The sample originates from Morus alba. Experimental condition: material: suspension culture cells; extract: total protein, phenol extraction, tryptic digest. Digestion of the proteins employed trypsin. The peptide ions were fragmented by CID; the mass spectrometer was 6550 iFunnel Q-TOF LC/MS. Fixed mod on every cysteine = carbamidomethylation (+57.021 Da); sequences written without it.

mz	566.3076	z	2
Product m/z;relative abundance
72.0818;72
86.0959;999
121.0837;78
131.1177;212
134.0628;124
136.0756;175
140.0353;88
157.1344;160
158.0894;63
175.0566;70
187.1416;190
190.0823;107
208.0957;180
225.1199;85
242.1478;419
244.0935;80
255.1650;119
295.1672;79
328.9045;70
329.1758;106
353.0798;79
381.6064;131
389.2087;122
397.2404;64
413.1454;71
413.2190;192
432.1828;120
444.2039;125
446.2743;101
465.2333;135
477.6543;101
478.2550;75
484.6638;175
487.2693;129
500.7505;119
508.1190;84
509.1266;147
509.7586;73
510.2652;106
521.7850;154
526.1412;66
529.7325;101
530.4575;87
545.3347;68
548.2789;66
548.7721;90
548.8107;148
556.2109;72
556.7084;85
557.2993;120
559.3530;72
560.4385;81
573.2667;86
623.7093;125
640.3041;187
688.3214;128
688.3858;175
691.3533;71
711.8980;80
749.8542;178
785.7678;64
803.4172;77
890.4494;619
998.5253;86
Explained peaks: 446.2743 y4, 559.3530 y5, 688.3858 y6, 803.4172 y7, 890.4494 y8, 509.7586 y9²⁺, 242.1478 b2, 329.1758 b3, 444.2039 b4, 158.0894 y1-NH3, 500.7505 y9-H2O²⁺, 225.1199 b2-NH3, 556.2109 b5-NH3, 557.2993 prec-H2O²⁺, 72.0818 Imm-V, 86.0959 Imm-L/I
Best match: LQSDELATVR
Chance of being right: 99%
Molecular formula: C47H82N14O18
Share of listed intensity explained: 38%
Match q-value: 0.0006
Residues whose order the peaks leave open: A7-R10